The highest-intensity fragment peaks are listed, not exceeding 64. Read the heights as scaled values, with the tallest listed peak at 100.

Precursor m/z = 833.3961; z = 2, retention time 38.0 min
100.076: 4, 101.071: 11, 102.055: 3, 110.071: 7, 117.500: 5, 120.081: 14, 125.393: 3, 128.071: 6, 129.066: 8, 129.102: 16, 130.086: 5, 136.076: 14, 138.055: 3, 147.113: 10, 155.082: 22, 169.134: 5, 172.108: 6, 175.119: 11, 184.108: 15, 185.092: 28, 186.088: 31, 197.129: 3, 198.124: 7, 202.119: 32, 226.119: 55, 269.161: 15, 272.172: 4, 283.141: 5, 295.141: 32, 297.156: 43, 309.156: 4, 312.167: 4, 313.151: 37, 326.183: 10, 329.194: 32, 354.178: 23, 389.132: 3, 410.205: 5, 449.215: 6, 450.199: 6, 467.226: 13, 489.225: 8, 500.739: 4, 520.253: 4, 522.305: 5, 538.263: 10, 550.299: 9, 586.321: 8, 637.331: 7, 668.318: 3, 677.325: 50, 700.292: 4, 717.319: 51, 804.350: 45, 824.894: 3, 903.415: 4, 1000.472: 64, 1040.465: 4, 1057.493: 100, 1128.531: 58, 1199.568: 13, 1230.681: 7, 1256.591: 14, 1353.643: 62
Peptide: [Formyl]-VGQPGAAGPVSPMC[Carbamidomethyl]PGR
Estimated confidence: 75%
Assigned peaks:
- 175.12: y1+
- 329.19: y3+
- 489.23: y4+
- 717.32: y6+
- 804.35: y7+
- 903.42: y8+
- 1000.47: y9+
- 500.74: y9++
- 1057.49: y10+
- 1128.53: y11+
- 1199.57: y12+
- 1256.59: y13+
- 1353.64: y14+
- 677.33: y14++
- 128.07: b1+
- 185.09: b2+
- 313.15: b3+
- 410.21: b4+
- 467.23: b5+
- 538.26: b6+
- 312.17: y3-NH3+
- 700.29: y6-NH3+
- 1040.47: y10-NH3+
- 668.32: y14-H2O++
- 295.14: b3-H2O+
- 449.22: b5-H2O+
- 450.20: b5-NH3+
- 520.25: b6-H2O+
- 100.08: a1+
- 129.07: internal-GA
- 155.08: internal-PG
- 169.13: internal-PV-CO
- 186.09: internal-GQ
- 197.13: internal-PV
- 198.12: internal-QP-CO
- 226.12: internal-QP
- 283.14: internal-GQP
- 297.16: internal-PGAA
- 354.18: internal-QPGA
- 389.13: internal-PMC[Carbamidomethyl]
- 101.07: Imm-Q

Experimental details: Organism: Mus musculus. The sample: material: blood plasma. Protease for the digest: trypsin. Method used for fragmentation: HCD.